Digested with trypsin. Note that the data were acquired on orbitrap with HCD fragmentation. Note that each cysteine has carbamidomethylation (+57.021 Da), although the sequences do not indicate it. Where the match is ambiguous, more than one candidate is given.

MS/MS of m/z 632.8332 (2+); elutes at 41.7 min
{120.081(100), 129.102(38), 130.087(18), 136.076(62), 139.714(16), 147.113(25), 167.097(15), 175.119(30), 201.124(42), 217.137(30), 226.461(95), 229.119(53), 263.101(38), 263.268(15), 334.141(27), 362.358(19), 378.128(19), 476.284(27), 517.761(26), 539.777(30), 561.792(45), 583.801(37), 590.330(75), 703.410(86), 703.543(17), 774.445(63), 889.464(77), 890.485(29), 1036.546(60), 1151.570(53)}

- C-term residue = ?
  Residue: arginine (R).

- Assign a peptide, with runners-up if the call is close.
  LDFDALNSTIR (0.99)

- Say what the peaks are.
  120.081 = immonium F, 175.119 = y1, 201.124 = a2, 229.119 = b2, 263.101 = int. DF, 334.141 = int. FDA, 378.128 = int. DFD, 476.284 = y4, 590.330 = y5, 703.410 = y6, 774.445 = y7, 889.464 = y8, 1036.546 = y9, 1151.570 = y10